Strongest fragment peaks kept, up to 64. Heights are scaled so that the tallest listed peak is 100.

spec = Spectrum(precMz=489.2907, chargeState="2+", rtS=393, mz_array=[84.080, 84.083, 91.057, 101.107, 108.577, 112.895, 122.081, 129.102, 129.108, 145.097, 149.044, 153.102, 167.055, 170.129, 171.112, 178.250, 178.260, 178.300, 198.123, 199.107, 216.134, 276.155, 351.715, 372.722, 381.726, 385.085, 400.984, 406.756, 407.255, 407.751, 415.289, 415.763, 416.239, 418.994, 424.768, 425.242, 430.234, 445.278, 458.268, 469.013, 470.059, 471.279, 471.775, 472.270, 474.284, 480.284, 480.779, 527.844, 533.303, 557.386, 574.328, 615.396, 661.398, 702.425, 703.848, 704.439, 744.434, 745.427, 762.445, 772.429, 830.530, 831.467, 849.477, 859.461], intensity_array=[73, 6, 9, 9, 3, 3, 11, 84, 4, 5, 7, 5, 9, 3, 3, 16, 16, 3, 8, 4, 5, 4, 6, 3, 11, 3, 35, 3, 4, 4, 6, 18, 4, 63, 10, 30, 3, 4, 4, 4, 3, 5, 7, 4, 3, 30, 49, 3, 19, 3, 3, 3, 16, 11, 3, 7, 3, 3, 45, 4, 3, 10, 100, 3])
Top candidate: KSTKTRKE
Match probability: 99%
Modified residues: none
Formula: C40H76N14O14
Monoisotopic mass: 976.5665 Da
Mass error: +0.3 ppm
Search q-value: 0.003
Protein's organism: Homo sapiens
Measured neutral mass: 976.567 Da
Order not fixed by the main ion series: T5-R6
Explained peaks:
* 84.08 = imm(K-17)
* 101.11 = a1
* 198.12 = b2-18
* 199.11 = b2-17
* 216.13 = b2
* 276.16 = y2
* 351.72 = b6(2+)
* 372.72 = y6-18(2+)
* 381.73 = y6(2+)
* 406.76 = b7-18(2+)
* 415.76 = b7(2+)
* 416.24 = y7-18(2+)
* 425.24 = y7(2+)
* 445.28 = b4
* 480.28 = parent-18(2+)
* 480.78 = parent-17(2+)
* 533.30 = y4
* 661.40 = y5
* 702.43 = b6
* 744.43 = y6-18
* 762.45 = y6
* 831.47 = y7-18
* 849.48 = y7

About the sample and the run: This one is from Homo sapiens. The sample: material: cell lysate affinity pull-down; extract: anti-HA pull-down. For digestion, Glu-C was used. Peptides were fragmented with HCD and the spectra were recorded on Orbitrap Fusion Lumos.